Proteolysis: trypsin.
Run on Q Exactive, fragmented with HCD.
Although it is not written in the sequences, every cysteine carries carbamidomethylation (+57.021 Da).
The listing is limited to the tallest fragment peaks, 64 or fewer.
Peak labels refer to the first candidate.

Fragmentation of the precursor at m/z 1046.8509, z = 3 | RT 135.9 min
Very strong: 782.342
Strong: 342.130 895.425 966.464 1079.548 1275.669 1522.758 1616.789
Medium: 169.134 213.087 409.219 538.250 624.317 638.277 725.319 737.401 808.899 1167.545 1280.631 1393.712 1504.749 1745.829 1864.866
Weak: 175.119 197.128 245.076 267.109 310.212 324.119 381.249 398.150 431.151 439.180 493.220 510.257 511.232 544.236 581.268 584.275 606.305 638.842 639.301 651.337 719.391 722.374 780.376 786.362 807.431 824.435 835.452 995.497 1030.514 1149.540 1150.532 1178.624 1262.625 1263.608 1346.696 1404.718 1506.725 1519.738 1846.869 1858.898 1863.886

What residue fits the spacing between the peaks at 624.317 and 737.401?
Observed 113.084, residue mass 113.084, matched to leucine or isoleucine (L/I).

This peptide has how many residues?
The peptide has 30 residues.

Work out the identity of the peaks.
y1 +R 175.119
y3 +YA 409.219
y5 +GD 581.268
y7 +SG 725.319
y8 +G 782.342
y9 +I 895.425
y10 +A 966.464
y11 +L 1079.548
y12 +V 1178.624
y13 +P 1275.669
y14 +E 1404.718
y15 +D 1519.738
y16 +P 1616.789
y16 2+ 808.899
y17 +E 1745.829
b2 +EH 267.109
b3 +M 398.150
b4 +L 511.232
b5 +L 624.317
b6 +I 737.401
b7 +S 824.435
b9 +GN 995.497
b11 +GD 1167.545
b11 2+ 584.275
b12 +I 1280.631
b13 +I 1393.712
b14 +E 1522.758
b17 +PDE 1863.886
b4-H2O 493.220
b5-H2O 606.305
b6-H2O 719.391
b11-H2O 1149.540
b12-H2O 1262.625
b12-NH3 1263.608
b14-H2O 1504.749
PV-CO internal 169.134
PV internal 197.128
PD internal 213.087
DE internal 245.076
PVL internal 310.212
EPD-H2O internal 324.119
EPD internal 342.130
PVLA internal 381.249
PDEP internal 439.180
PDEPV internal 538.250
PDEPVL internal 651.337

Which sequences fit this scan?
EHMLLISGNGDIIEPDEPVLAIGSGGDYAR
ID confidence: 99%
Competing matches: none close

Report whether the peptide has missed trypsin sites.
Zero.

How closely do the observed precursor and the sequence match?
Calculation gives m/z 1046.8519, hence an error of -1.0 ppm.